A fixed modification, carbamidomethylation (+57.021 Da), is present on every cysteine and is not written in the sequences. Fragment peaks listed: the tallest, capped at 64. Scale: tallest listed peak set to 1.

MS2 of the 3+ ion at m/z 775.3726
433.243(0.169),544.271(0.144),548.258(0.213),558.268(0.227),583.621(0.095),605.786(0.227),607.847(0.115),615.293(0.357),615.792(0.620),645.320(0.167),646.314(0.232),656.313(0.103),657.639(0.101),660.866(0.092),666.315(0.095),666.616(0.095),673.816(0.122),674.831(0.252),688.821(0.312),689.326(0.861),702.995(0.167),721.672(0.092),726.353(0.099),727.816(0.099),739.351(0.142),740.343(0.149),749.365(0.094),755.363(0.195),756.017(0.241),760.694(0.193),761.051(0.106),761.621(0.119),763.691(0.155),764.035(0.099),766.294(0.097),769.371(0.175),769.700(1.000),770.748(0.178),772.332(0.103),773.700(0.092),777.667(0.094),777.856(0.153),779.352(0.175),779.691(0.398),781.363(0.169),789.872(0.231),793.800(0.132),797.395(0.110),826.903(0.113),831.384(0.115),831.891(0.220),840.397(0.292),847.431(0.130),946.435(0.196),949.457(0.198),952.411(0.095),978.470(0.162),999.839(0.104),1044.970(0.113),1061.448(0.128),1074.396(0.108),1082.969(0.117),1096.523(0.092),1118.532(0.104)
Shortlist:
1. FNGGRPSVYHNFTTTPN[Deamidated]NTAK (confidence 0.85)
Mods: deamidation on N17
Elemental formula: C102H150N30O33
Precursor error: -0.9 ppm
Intensity explained: 40%
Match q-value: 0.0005
Identified fragments: [(433.243, "y4"), (548.258, "y5"), (645.320, "y6"), (847.431, "y8"), (673.816, "y12²⁺"), (755.363, "y13²⁺"), (978.470, "b9"), (558.268, "b10²⁺"), (615.293, "b11²⁺"), (688.821, "b12²⁺"), (739.351, "b13²⁺"), (789.872, "b14²⁺"), (840.397, "b15²⁺"), (946.435, "b17²⁺"), (797.395, "b8-H2O"), (781.363, "b14-NH3²⁺"), (831.384, "b15-H2O²⁺"), (831.891, "b15-NH3²⁺"), (1044.970, "b19-H2O²⁺"), (769.371, "precursor-H2O³⁺"), (769.700, "precursor-NH3³⁺")]

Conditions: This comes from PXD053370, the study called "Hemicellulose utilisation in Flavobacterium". Taxonomy: Flavobacterium sp. F52. Sample conditions: strain: DSM2064 (UW101); material: whole cells; medium: minimal A medium with glucose. Protein cleavage by trypsin. Spectra were acquired on Orbitrap Fusion.